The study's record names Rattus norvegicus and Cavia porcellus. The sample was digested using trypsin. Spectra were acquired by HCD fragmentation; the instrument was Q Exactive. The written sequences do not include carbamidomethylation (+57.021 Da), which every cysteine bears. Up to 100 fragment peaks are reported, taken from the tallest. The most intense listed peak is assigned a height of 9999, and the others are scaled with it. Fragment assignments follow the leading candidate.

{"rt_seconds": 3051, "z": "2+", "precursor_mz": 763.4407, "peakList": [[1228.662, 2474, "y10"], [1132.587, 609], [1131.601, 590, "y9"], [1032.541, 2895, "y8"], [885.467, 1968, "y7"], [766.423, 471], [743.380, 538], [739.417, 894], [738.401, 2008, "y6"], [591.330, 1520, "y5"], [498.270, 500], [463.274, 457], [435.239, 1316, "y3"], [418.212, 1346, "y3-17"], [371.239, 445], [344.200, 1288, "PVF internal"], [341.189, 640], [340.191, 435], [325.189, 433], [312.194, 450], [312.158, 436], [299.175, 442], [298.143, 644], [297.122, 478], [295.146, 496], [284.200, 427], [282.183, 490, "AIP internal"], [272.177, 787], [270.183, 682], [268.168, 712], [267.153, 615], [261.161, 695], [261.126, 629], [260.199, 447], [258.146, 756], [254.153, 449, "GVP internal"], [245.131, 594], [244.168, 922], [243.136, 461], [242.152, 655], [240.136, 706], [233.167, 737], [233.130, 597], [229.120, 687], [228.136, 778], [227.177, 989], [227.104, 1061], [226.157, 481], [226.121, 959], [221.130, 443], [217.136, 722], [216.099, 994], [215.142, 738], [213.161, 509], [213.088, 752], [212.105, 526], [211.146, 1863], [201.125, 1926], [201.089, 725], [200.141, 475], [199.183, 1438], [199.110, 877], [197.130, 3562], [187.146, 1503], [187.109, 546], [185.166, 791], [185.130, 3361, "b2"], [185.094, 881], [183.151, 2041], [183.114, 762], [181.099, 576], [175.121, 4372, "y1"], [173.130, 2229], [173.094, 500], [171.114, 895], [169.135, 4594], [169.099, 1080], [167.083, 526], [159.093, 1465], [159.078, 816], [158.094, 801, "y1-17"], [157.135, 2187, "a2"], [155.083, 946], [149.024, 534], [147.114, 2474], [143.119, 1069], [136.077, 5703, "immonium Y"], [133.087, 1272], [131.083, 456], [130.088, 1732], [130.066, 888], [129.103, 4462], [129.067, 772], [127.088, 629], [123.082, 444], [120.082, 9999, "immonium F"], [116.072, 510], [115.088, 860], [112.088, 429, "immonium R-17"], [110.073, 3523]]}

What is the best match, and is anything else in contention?
#1 LAIPVFFFGVPYR (99%)

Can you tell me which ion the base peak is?
The ion immonium F gives the peak at m/z 120.082; it corresponds to the immonium ion of phenylalanine.

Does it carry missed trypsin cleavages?
Count: 0.